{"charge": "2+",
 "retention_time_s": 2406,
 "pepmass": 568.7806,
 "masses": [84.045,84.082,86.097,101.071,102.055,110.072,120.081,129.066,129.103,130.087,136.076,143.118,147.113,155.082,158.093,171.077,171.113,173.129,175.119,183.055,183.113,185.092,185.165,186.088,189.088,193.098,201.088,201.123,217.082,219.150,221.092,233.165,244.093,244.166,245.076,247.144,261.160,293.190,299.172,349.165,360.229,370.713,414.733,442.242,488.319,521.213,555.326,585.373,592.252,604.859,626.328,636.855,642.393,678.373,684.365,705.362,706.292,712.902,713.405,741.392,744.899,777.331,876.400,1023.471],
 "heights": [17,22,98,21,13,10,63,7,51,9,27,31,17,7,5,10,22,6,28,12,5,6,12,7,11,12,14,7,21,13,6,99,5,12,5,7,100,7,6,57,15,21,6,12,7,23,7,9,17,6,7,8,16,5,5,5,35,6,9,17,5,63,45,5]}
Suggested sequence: LFVANAGDC[+71.0371]R
Confidence in the match: 90%
Formula: C48H77N15O15S
Mass error: +2.0 ppm
Protein match: PPM-type phosphatase domain-containing protein (Esi_0136_0048, D7FJS4)
Residues: 221-230
Measured neutral mass: 1135.547 Da
Assignments:
mz,ion
175.119,y1
349.165,y2
521.213,y4
592.252,y5
706.292,y6
777.331,y7
876.400,y8
1023.471,y9
261.160,b2
360.229,b3
158.093,y1-NH3
233.165,a2
101.071,internal AG-CO
129.066,internal AG
143.118,internal VA-CO
171.113,internal VA
186.088,internal AN
219.150,internal FV-CO
244.093,internal AGD
247.144,internal FV
86.097,imm. L/I
120.081,imm. F

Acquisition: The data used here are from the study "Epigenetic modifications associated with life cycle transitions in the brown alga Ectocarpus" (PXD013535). Sample source (organism): Ectocarpus siliculosus. The sample: strain: Ec32; material: histones from isolated nuclei; extract: acid-extracted histones, SDS-PAGE gel band, protease digest. Digest: trypsin. Fragmentation by HCD; spectra measured on Q Exactive HF-X.